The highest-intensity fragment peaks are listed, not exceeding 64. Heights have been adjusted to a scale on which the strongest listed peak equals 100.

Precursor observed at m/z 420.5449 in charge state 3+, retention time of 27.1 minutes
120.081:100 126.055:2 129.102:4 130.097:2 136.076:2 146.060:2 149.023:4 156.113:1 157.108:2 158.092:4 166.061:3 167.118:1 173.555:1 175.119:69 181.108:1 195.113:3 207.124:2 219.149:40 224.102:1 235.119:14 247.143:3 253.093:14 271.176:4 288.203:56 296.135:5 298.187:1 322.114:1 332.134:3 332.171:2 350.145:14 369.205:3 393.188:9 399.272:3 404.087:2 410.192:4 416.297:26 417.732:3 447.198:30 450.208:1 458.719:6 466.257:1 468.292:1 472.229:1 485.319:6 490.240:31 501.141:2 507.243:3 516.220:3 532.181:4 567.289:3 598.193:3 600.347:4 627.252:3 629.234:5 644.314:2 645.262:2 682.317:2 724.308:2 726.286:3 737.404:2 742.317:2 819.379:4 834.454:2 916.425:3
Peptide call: FVPPHDC[Trioxidation]KLR
Est. probability: 0.90
Modified residues: trioxidation on C7
Chemical formula: C55H86N16O16S
Monoisotopic mass: 1258.6128 Da
Taxon: Homo sapiens
Measured neutral mass: 1258.613 Da
Explained peaks:
* 120.081 = F immonium
* 175.119 = y1
* 288.203 = y2
* 219.149 = a2
* 447.198 = int(PPHD)
* 416.297 = y3
* 350.145 = int(PHD)
* 235.119 = int(PH)
* 253.093 = int(HD)
* 458.719 = y7 2+
* 629.234 = int(PHDC[Trioxidation]K)
* 410.192 = y6 2+
* 158.092 = y1-NH3
* 532.181 = int(HDC[Trioxidation]K)
* 271.176 = y2-NH3
* 819.379 = y6
* 726.286 = int(PPHDC[Trioxidation]K)
* 567.289 = y4
* 598.193 = int(PPHDC[Trioxidation])
* 399.272 = y3-NH3
* 195.113 = int(PP)
* 916.425 = y7
* 247.143 = b2
* 507.243 = y8 2+
* 207.124 = int(PH-CO)
* 501.141 = int(PHDC[Trioxidation])
* 404.087 = int(HDC[Trioxidation])
* 157.108 = y1-H2O
* 742.317 = int(PHDC[Trioxidation]KL)
* 682.317 = y5
* 332.171 = int(PPH)
* 450.208 = y7-NH3 2+
* 167.118 = int(PP-CO)

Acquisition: The biological material was derived from Homo sapiens. Crosslinking mass spectrometry of purified recombinant human KIF1C-GFP to probe intramolecular autoinhibitory contacts between motor domain and stalk. KIF1C was crosslinked alone at physiological salt, alone at high salt, or together with the PTPN21 FERM domain, using BS3 or EDC crosslinkers. Recorded for this sample: material: purified recombinant KIF1C-GFP with PTPN21 FERM domain; treatment: PTPN21 FERM domain; salt: 150 mM NaCl. The proteins were cleaved with trypsin. Measured on Orbitrap Fusion.